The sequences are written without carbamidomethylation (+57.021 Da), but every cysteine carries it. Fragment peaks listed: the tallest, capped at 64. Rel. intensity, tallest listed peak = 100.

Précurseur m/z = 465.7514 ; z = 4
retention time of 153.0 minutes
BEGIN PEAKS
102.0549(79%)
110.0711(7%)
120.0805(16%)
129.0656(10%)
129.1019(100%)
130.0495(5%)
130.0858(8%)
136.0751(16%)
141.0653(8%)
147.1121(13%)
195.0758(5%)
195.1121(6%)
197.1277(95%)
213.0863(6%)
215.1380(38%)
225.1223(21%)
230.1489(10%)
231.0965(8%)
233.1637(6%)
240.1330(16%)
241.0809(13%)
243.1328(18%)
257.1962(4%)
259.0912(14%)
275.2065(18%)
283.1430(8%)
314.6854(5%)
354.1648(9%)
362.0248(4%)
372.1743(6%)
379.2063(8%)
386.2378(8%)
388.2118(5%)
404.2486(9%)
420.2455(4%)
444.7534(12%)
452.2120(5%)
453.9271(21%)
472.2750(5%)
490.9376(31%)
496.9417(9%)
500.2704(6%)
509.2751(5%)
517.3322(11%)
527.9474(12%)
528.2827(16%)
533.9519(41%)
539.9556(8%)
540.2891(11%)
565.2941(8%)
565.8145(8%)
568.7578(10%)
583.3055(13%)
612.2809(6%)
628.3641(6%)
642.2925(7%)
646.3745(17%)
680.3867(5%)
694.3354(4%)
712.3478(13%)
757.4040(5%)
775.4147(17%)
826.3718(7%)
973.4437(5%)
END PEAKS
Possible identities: {"ELEETKLEIEELEKK": "99%"}
Modifications: none
Molecular formula: C81H138N18O31
Matched intensity: 61%
Backbone bonds with an ion: 13 of 14
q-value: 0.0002
Protein: Major antigen (Bma-lfi-1.2, A0A4E9EQ38)
Residues: 967-981
Organism: Brugia malayi
Precursor neutral mass: 1858.976 Da
Order taken from the database: E1-L2
Peak identities: 102.0549 is a1; 129.1019 is y1-H2O; 130.0858 is y1-NH3; 147.1121 is y1; 213.0863 is int ET-H2O; 215.1380 is a2; 225.1223 is b2-H2O; 230.1489 is int TK; 231.0965 is int ET; 241.0809 is int EE-H2O; 243.1328 is b2; 257.1962 is y2-H2O; 259.0912 is int EE; 275.2065 is y2; 314.6854 is y5-H2O 2+; 354.1648 is b3-H2O; 372.1743 is b3; 379.2063 is y6-H2O 2+; 386.2378 is y3-H2O; 388.2118 is y6 2+; 404.2486 is y3; 420.2455 is y10 3+; 444.7534 is y7 2+; 453.9271 is y11 3+; 472.2750 is int ETKL; 496.9417 is y12 3+; 500.2704 is y8-H2O 2+; 509.2751 is y8 2+; 517.3322 is y4; 539.9556 is y13 3+; 540.2891 is y13 3+ isotope; 565.8145 is y9 2+; 628.3641 is y5-H2O; 646.3745 is y5; 680.3867 is y11 2+; 712.3478 is b6-H2O; 757.4040 is y6-H2O; 775.4147 is y6

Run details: Biological source: Brugia malayi. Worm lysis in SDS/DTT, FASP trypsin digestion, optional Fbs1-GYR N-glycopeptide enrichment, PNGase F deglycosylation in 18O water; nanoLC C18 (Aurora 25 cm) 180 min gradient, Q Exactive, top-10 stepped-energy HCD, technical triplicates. Sample details: material: whole worms; time: adult male; treatment: PNGase F deglycosylation in 18O water; extract: total tryptic peptides (no enrichment). Protein cleavage by trypsin. Spectrometer: Q Exactive.